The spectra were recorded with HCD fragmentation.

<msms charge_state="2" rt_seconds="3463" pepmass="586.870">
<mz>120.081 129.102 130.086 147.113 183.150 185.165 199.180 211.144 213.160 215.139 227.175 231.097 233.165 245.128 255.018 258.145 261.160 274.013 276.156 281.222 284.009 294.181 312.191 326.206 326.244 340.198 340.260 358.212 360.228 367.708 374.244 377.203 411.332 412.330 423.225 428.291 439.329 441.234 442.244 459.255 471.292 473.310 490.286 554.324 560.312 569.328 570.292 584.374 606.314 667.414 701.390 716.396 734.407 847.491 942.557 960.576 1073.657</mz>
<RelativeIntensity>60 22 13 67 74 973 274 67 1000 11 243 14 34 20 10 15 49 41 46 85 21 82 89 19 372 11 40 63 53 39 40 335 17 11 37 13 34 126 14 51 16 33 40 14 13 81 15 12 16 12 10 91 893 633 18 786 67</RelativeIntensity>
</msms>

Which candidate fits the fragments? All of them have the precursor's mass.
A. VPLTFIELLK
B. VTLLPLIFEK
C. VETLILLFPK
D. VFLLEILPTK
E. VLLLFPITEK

The peptide is VLLLFPITEK (E). Compare the matched b and y ions: 2 for A, 4 for B, 2 for C, 4 for D and 12 for E.

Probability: 99%
What each peak is:
m/z 120.081: immonium F
m/z 129.102: y1-H2O
m/z 130.086: y1-NH3
m/z 147.113: y1
m/z 183.150: internal PI-CO
m/z 185.165: a2
m/z 199.180: internal LL-CO
m/z 211.144: internal PI
m/z 213.160: b2
m/z 215.139: internal IT
m/z 227.175: internal LL
m/z 231.097: internal TE
m/z 233.165: internal LF-CO
m/z 245.128: internal FP
m/z 258.145: y2-H2O
m/z 261.160: internal LF
m/z 276.156: y2
m/z 294.181: internal PIT-H2O
m/z 312.191: internal PIT
m/z 326.244: b3
m/z 340.260: internal LLL
m/z 358.212: internal LFP
m/z 367.708: y6++
m/z 374.244: internal LLF
m/z 377.203: y3
m/z 411.332: a4
m/z 439.329: b4
m/z 441.234: internal PITE
m/z 490.286: y4
m/z 569.328: y5-H2O
m/z 716.396: y6-H2O
m/z 734.407: y6
m/z 847.491: y7
m/z 942.557: y8-H2O
m/z 960.576: y8
m/z 1073.657: y9